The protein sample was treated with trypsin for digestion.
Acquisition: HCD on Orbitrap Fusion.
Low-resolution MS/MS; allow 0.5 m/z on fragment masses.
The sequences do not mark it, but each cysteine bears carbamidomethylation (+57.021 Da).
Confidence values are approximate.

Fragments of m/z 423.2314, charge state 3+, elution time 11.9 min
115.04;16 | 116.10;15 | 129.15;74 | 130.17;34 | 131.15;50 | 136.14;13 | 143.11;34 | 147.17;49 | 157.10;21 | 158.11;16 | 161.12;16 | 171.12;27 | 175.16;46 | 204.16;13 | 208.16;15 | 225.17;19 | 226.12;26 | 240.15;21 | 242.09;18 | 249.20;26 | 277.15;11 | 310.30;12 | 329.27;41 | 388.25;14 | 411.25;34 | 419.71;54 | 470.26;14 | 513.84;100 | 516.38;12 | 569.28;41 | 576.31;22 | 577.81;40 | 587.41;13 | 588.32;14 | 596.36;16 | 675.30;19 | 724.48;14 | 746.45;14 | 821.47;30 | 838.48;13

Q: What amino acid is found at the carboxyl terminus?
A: Residue: arginine (R).

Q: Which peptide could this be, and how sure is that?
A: IQSTPQQRPGR 0.99

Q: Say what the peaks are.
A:
y1 175.16
y7 838.48
y7++ 419.71
y9++ 513.84
y10++ 577.81
b2 242.09
y1-H2O 157.10
y5-NH3 596.36
y6-NH3 724.48
b2-NH3 225.17
y3 or b3 329.27
y8++ or b8++ 470.26

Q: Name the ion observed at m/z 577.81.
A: For m/z 577.81, the assignment is y10++: the last 10 residues (QSTPQQRPGR), charge 2+.

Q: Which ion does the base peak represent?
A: Ion y9++ is the peak at m/z 513.84: the last 9 residues (STPQQRPGR), charge 2+.

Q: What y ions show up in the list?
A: y1, y7, y9 and y10.